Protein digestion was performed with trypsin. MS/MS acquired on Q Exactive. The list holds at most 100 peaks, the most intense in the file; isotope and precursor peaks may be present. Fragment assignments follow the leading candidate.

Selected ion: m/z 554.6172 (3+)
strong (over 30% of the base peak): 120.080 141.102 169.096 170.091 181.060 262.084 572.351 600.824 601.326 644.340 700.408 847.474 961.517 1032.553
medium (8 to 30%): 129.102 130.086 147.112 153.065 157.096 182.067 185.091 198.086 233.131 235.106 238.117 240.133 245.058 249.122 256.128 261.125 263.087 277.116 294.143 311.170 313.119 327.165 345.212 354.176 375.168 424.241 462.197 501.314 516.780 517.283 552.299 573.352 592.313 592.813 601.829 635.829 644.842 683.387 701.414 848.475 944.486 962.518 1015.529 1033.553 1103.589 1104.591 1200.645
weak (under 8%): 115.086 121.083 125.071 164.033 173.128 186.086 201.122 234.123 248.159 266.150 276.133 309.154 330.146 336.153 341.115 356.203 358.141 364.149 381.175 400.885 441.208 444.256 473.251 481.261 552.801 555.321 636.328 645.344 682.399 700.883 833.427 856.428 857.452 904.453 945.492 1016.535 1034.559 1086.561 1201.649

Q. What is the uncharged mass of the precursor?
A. 1660.830 Da, i.e. (m/z − 1.00728) × 3.

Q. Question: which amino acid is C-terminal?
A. Residue: lysine (K).

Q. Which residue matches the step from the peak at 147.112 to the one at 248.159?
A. Observed difference: 101.047. Matching residue: threonine (T). Residue mass: 101.048.

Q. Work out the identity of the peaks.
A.
imm(F): 120.08
imm(F) isotope: 121.08
y1-H2O: 129.10
y1-NH3: 130.09
int(PA-CO): 141.10
y1: 147.11
int(SP-CO): 157.10
int(PA): 169.10
int(LS-CO): 173.13
int(SP): 185.09
int(AN): 186.09
b2-CH4SO: 198.09
int(LS): 201.12
int(M(+15.99)L-CO): 233.13
int(SPA-H2O): 238.12
int(PAA): 240.13
b2-NH3: 245.06
y2: 248.16
int(SPA): 256.13
int(M(+15.99)L): 261.13
b2: 262.08
b2 isotope: 263.09
int(FQ): 276.13
b3-CH4SO: 311.17
int(SPAA): 327.17
y3: 345.21
int(PAAN): 354.18
int(QAR): 356.20
b3-NH3: 358.14
b3: 375.17
y7++: 424.24
b4: 462.20
y8++: 481.26
y4: 501.31
y9++: 516.78
y9++ isotope: 517.28
y10++: 552.30
y10++ isotope: 552.80
y5: 572.35
y5 isotope: 573.35
y11-NH3++: 592.31
y11-NH3++ isotope: 592.81
y11++: 600.82
y11++ isotope: 601.33
y11++ 2nd isotope: 601.83
y12-NH3++: 635.83
y12-NH3++ isotope: 636.33
y12++: 644.34
y12++ isotope: 644.84
y12++ 2nd isotope: 645.34
y6-H2O: 682.40
y6: 700.41
y13++: 700.88
y6 isotope: 701.41
y7: 847.47
y7 isotope: 848.48
y8-NH3: 944.49
y8-NH3 isotope: 945.49
y8: 961.52
y8 isotope: 962.52
y9-NH3: 1015.53
y9-NH3 isotope: 1016.54
y9: 1032.55
y9 isotope: 1033.55
y9 2nd isotope: 1034.56
y10-NH3: 1086.56
y10: 1103.59
y10 isotope: 1104.59
y11: 1200.65
y11 isotope: 1201.65

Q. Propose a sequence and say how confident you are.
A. NM(+15.99)LSPAANFQARPTK (confidence 99%)